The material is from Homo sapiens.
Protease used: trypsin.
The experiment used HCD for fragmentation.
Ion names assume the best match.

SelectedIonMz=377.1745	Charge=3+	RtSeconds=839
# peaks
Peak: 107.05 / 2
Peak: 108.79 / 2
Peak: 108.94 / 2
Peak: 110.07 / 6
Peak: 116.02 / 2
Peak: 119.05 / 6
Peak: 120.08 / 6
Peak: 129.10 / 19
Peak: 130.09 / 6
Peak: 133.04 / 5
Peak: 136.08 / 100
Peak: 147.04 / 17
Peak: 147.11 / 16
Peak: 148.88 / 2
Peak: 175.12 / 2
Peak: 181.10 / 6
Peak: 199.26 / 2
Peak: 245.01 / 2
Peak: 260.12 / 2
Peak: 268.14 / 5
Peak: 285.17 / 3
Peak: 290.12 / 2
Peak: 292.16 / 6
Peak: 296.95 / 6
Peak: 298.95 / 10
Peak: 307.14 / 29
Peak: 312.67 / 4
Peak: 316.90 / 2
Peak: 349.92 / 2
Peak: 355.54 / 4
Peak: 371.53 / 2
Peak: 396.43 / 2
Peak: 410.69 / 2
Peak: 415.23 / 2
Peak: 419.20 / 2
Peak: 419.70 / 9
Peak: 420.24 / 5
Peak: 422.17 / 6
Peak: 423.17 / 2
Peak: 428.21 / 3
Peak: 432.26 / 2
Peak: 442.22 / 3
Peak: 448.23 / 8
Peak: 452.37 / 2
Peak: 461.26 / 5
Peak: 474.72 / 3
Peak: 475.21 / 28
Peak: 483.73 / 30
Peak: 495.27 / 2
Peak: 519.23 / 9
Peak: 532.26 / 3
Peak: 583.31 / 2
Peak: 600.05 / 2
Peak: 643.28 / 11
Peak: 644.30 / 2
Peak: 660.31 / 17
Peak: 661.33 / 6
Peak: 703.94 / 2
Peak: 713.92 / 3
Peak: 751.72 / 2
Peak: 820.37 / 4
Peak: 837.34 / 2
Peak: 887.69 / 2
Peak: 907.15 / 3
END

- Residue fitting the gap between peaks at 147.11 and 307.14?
  gap=160.03; residue=cysteine (C) with carbamidomethylation; residue mass=160.03

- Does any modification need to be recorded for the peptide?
  Yes. Modification(s): carbamidomethylation on C7.

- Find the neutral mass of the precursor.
  1128.502 Da, calculated as (m/z − 1.00728) × 3.

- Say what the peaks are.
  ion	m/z
y1	147.11
y2	307.14
y3	422.17
y4	519.23
y4++	260.12
y6++	419.70
y7++	483.73
b3	448.23
y1-H2O	129.10
y1-NH3	130.09
y2-NH3	290.12
y6-H2O	820.37
y6-H2O++	410.69
y7-H2O++	474.72
y7-NH3++	475.21
a3	420.24
int QR	285.17
int RYPD	532.26
imm(C(cam))	133.04
imm(Y)	136.08

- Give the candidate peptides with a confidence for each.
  {"YQRYPDC(+57.02)K": "almost certain"}